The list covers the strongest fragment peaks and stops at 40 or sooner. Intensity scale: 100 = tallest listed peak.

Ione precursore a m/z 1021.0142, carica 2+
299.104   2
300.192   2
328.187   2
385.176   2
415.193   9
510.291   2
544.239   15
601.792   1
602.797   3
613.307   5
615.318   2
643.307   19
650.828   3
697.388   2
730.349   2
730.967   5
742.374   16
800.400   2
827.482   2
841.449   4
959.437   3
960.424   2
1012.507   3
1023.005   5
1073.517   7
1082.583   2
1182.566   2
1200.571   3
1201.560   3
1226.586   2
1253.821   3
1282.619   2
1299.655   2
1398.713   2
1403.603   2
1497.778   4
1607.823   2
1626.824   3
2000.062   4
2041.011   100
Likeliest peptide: DLWEVVVQIC[Carbamidomethyl]SVSNQHK 90%
Modified residues: carbamidomethylation on C10 | Molecular formula: C89H141N25O28S | Theoretical neutral mass: 2040.0099 Da | Mass error: +2.0 ppm | Protein match: Integrator complex subunit 8 (Ints8, Q80V86) | Species: Mus musculus | Precursor neutral mass: 2040.014 Da | Order not fixed by the main ion series: D1-W3, Q8-I9, C10-V12, S13-K17
Fragment annotation: 328.19 (internal EVV); 415.19 (b3); 544.24 (b4); 613.31 (y5); 643.31 (b5); 742.37 (b6); 841.45 (b7); 959.44 (y8); 1012.51 (p-17^2+); 1082.58 (b9); 1182.57 (y10-18); 1200.57 (y10); 1282.62 (y11-17); 1299.66 (y11); 1398.71 (y12); 1497.78 (y13); 1626.82 (y14); 2041.01 (p)

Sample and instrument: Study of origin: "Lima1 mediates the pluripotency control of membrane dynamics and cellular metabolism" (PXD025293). Organism: Mus musculus. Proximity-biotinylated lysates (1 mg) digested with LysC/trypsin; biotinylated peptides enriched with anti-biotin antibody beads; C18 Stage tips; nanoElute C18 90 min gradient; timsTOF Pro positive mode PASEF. Sample details: treatment: proximity-dependent biotinylation of Lima1 interactors; extract: anti-biotin antibody enrichment of biotinylated peptides. For digestion, trypsin was used. Acquired on timsTOF Pro. Fragment peaks have been charge-reduced to 1+ wherever their charge could be determined.